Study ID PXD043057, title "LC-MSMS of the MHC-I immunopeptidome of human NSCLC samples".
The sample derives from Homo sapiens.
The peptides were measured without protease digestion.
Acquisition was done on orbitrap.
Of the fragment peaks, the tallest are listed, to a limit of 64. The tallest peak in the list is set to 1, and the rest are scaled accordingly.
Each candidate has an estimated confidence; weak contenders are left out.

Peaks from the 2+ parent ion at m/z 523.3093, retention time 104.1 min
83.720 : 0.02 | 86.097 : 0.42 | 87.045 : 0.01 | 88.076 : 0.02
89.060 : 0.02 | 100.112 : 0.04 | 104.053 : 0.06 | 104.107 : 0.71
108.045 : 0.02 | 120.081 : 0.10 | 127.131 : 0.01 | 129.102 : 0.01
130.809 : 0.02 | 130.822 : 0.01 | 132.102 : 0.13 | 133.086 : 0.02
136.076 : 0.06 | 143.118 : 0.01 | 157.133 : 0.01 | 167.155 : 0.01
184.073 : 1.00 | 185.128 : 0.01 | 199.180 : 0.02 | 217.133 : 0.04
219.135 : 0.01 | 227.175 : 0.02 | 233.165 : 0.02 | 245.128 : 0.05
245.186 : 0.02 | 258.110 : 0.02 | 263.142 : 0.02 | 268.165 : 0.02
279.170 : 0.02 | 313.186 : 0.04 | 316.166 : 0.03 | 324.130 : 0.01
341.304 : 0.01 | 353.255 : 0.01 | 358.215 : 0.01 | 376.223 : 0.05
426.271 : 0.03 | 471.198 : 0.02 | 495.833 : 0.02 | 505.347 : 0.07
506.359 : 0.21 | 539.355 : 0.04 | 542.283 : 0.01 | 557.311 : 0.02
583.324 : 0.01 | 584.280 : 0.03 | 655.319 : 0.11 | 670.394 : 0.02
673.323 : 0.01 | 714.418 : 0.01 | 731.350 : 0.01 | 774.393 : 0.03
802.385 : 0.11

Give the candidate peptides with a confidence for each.
ILAQIMPFL
Probability correct: 99%

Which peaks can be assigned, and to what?
86.10 = immonium L/I | 132.10 = y1 | 120.08 = immonium F | 104.05 = immonium M | 376.22 = y3 | 313.19 = internal-LAQ | 539.36 = b5 | 426.27 = b4 | 199.18 = a2 | 279.17 = y2 | 227.18 = b2 | 670.39 = b6 | 358.22 = y3-H2O

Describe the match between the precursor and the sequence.
The mass error is -0.1 ppm, as the calculated m/z is 523.3094.

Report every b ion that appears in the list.
b2, b4, b5 and b6.

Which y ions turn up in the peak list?
y1, y2 and y3.

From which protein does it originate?
Transducin-like enhancer protein 3 (TLE3, Q04726), residues 88 to 96.